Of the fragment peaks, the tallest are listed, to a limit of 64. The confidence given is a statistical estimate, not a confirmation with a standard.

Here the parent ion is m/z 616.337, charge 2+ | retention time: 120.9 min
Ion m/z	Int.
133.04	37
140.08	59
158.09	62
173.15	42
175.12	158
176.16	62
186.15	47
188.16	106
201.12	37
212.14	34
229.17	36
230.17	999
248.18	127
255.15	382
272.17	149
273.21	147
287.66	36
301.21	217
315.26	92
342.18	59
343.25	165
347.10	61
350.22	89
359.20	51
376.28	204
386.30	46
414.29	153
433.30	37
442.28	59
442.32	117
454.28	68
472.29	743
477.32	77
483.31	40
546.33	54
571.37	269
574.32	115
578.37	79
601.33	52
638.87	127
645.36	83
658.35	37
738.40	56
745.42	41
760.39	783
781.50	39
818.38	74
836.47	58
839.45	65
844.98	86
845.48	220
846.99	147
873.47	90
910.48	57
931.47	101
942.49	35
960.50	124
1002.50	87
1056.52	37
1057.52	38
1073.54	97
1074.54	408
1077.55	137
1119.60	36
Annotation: y1 at 175.12, y2 at 272.17, y3 at 359.20, y4 at 472.29, y6 at 658.35, y7 at 818.38, y8 at 931.47, b1 at 301.21, b2 at 414.29, b3 at 574.32, b4 at 645.36, b5 at 760.39, b6 at 873.47, b7 at 960.50, y1-NH3 at 158.09, y2-NH3 at 255.15, y3-NH3 at 342.18, y4-H2O at 454.28, b7-H2O at 942.49, a1 at 273.21, a2 at 386.30, a3 at 546.33, int LS at 201.12, int C(cam)AD at 347.10, C(cam) immonium at 133.04, whole tag at 230.17
Possible peptides:
#1 (tmt)-ALC(cam)ADLSPR [0.99]
Molecular formula: C49[13C]4H91N14[15N]O16S
Explained intensity: 58%
Cleavages seen: 8 of 8
Order taken from the database: none

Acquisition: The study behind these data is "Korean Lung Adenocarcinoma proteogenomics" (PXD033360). Organism of origin: Homo sapiens. Proteins were subjected to digestion with trypsin. Spectra were recorded on Q Exactive using HCD fragmentation.